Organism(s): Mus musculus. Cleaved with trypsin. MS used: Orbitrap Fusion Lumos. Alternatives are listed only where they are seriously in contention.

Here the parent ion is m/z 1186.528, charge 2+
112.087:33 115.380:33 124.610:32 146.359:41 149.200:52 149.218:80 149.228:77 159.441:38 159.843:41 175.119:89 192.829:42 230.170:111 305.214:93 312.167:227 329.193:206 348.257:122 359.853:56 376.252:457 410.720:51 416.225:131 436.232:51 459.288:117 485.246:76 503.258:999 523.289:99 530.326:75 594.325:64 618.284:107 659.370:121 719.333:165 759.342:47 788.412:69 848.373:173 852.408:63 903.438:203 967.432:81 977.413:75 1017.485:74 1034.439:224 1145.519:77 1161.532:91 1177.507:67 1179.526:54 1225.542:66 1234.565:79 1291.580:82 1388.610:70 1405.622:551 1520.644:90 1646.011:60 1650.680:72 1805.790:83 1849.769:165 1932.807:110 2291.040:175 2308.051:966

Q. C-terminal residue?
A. Arginine, symbol R.

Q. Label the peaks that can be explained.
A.
* 112.087 = imm(R-NH3)
* 175.119 = y(1)
* 305.214 = intact tag
* 312.167 = y(3)-NH3
* 329.193 = y(3)
* 348.257 = a(1)
* 376.252 = b(1)
* 416.225 = y(4)
* 459.288 = b(2)-CH4SO
* 485.246 = y(5)-H2O
* 503.258 = y(5)
* 523.289 = b(2)
* 530.326 = b(3)-CH4SO
* 594.325 = b(3)
* 618.284 = y(6)
* 659.370 = b(4)-CH4SO
* 719.333 = y(7)
* 788.412 = b(5)-CH4SO
* 848.373 = y(8)
* 852.408 = b(5)
* 903.438 = b(6)-CH4SO
* 967.432 = b(6)
* 977.413 = y(9)
* 1017.485 = b(7)-CH4SO
* 1034.439 = y(10)
* 1161.532 = b(9)-CH4SO
* 1225.542 = b(9)
* 1234.565 = y(12)
* 1291.580 = y(13)
* 1405.622 = y(14)
* 1520.644 = y(15)
* 1805.790 = b(15)-CH4SO
* 1849.769 = y(18)
* 1932.807 = y(19)-CH4SO

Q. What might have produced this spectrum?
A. [+304.2071]-AM[+15.9949]AEEDNGSIGEETDSSPGR
Chance of being right: 99%

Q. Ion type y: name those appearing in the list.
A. y1, y3, y4, y5, y6, y7, y8, y9, y10, y12, y13, y14, y15 and y18.

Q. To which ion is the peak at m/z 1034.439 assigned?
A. m/z 1034.439 is due to y(10), that is, the last 10 residues (GEETDSSPGR), charge 1+.

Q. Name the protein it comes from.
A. Stromal interaction molecule 1 (Stim1, P70302), residues 652 to 671.

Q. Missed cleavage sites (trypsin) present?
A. Count: 0.